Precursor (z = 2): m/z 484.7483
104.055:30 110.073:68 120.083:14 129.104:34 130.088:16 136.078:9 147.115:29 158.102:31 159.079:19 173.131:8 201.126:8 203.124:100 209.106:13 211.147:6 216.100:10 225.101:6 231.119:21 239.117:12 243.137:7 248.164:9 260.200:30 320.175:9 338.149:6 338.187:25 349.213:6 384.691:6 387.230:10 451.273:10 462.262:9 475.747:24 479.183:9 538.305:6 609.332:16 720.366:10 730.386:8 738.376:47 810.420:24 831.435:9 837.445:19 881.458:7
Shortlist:
1) MVEFSDIK, 0.99
Molecular formula: C43H69N9O14S | Monoisotopic mass: 967.4685 Da | Precursor error: +14.0 ppm | Order taken from the database: S5-D6
Fragment ions: 104.055 (imm(M)), 120.083 (imm(F)), 129.104 (y(1)-18), 130.088 (y(1)-17), 147.115 (y(1)), 203.124 (a(2)), 231.119 (b(2)), 260.200 (y(2)), 462.262 (y(4)), 475.747 (prec-18^2), 479.183 (internal EFSD), 609.332 (y(5)), 720.366 (y(6)-18), 738.376 (y(6)), 837.445 (y(7))

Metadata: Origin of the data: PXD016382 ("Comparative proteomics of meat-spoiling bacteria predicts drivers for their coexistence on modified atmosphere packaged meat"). Conditions of this sample: material: bacterial cells; medium: meat simulation medium; time: exponential growth phase. Proteins were proteolysed with trypsin. MS instrument: Q Exactive HF-X | fragmentation: HCD.